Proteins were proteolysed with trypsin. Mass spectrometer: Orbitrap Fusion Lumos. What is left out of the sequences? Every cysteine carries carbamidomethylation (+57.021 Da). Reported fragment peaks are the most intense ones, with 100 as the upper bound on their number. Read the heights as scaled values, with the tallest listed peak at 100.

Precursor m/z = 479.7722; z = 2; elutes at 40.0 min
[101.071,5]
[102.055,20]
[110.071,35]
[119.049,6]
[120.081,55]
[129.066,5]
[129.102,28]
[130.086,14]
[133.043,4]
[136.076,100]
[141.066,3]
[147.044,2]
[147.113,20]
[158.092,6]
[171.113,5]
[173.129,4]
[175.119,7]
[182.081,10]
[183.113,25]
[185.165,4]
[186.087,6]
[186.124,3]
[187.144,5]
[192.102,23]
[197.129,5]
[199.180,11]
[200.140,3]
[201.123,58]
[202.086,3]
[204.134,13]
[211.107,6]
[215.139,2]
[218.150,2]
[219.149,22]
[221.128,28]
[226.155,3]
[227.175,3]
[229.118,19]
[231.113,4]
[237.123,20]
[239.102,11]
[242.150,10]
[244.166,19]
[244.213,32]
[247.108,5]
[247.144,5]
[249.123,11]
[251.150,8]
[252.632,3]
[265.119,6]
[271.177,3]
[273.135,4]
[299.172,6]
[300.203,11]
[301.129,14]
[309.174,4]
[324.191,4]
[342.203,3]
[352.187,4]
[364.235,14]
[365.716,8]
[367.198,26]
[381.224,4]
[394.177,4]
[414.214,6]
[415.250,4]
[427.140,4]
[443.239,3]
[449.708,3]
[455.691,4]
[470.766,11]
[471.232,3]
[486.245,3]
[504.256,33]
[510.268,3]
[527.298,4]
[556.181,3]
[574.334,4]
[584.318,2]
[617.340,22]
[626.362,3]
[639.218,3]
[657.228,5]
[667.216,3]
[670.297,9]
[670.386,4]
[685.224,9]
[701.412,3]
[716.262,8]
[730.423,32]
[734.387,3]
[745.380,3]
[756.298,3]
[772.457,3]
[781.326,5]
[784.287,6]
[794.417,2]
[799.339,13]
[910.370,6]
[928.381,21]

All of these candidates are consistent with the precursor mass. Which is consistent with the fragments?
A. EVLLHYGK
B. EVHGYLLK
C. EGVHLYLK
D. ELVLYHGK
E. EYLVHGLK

Result: A, EVLLHYGK.

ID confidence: 0.99
Fragment ions: a1 102.055, immonium H 110.071, y1-H2O 129.102, y1-NH3 130.086, immonium Y 136.076, y1 147.113, y2-H2O 186.124, int(LL-CO) 199.180, a2 201.123, y2 204.134, b2-H2O 211.107, int(LL) 227.175, b2 229.118, int(LH) 251.150, y4++ 252.632, int(HY-CO) 273.135, int(HY) 301.129, y5++ 309.174, b3-H2O 324.191, b3 342.203, int(LLH) 364.235, y6++ 365.716, y3 367.198, int(LHY) 414.214, y7++ 415.250, p-H2O++ 470.766, int(LHYG) 471.232, y4-H2O 486.245, y4 504.256, int(LLHY) 527.298, b5-H2O 574.334, y5 617.340, y6 730.423, b7-H2O 794.417
Probable co-eluting peptide: YTFVEECEHPK, charge 3, m/z 480.22; its peaks: y2 244.166, b2 265.119, y3 381.224, y4 510.268, y5 670.297, y6 799.339, y7 928.381